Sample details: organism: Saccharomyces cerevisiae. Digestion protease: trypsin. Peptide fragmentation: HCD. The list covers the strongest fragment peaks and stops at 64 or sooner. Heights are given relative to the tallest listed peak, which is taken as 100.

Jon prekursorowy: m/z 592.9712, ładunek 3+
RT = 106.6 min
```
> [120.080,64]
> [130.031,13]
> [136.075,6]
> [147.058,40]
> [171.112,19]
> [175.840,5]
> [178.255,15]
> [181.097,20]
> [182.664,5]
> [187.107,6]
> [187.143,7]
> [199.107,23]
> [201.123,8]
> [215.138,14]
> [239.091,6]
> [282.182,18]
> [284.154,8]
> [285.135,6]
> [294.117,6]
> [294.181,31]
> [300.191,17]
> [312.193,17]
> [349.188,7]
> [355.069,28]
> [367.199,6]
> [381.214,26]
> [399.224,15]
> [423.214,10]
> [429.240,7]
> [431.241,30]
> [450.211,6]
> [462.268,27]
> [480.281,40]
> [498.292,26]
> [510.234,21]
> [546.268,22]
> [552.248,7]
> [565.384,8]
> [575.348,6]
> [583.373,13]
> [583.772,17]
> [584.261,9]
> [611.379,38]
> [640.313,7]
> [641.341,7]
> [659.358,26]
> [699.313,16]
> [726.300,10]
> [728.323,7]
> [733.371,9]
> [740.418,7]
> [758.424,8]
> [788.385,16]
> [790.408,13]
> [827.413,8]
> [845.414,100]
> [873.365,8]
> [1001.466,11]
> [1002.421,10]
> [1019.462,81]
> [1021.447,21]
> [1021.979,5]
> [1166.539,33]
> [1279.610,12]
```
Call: PTLSVLFC[+71.0371]GEIDHFK, 90%
Precursor neutral mass: 1775.892 Da
Labelled peaks: immonium F at 120.080, a2 at 171.112, b2-H2O at 181.097, int SV at 187.107, int TL-CO at 187.143, b2 at 199.107, int LS at 201.123, int TL at 215.138, int LSV-H2O at 282.182, int HF at 285.135, y2 at 294.181, int LSV at 300.191, b3 at 312.193, b4-H2O at 381.214, b4 at 399.224, y7^2 at 423.214, y3 at 431.241, b5-H2O at 480.281, b5 at 498.292, y8^2 at 510.234, y4 at 546.268, y9^2 at 583.772, b6 at 611.379, y10^2 at 640.313, y5-H2O at 641.341, y5 at 659.358, y12^2 at 733.371, y6 at 788.385, y7-H2O at 827.413, y7 at 845.414, y8-H2O at 1001.466, y8-NH3 at 1002.421, y8 at 1019.462, y9 at 1166.539, y10 at 1279.610